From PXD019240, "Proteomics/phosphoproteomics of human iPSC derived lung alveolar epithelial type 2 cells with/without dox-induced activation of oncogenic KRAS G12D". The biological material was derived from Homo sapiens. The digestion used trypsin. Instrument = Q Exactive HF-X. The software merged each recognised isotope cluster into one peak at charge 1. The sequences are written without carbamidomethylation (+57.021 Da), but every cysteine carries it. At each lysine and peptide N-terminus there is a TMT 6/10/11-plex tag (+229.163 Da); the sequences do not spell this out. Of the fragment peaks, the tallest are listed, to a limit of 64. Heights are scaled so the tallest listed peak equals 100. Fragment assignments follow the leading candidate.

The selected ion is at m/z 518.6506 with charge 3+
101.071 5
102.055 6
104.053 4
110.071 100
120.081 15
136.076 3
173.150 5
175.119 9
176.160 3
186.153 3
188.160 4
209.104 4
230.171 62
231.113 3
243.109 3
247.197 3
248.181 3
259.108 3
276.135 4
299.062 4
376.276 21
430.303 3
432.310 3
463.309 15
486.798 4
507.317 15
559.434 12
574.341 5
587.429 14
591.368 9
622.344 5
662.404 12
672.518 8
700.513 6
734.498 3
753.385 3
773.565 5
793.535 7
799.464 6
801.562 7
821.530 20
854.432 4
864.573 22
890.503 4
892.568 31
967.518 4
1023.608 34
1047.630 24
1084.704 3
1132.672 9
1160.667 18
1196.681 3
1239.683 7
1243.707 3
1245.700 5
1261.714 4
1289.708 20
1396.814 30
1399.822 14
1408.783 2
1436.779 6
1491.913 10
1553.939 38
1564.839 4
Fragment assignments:
376.276,y1
507.317,y2
622.344,y3
753.385,y4
854.432,y5
967.518,y6
587.429,b1
700.513,b2
801.562,b3
1047.630,b5
1160.667,b6-H2O
559.434,a1
672.518,a2
773.565,a3
1553.939,p
104.053,Imm-M
230.171,whole tag
Proposed sequence: KLTMDMK, 0.99
Modifications: only the fixed ones | Elemental formula: C60[13C]12H127N12[15N]3O17S2 | Calculated monoisotopic mass: 1552.9289 Da | Error: +0.7 ppm | Bonds covered: 6 of 6 | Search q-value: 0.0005 | Species: Homo sapiens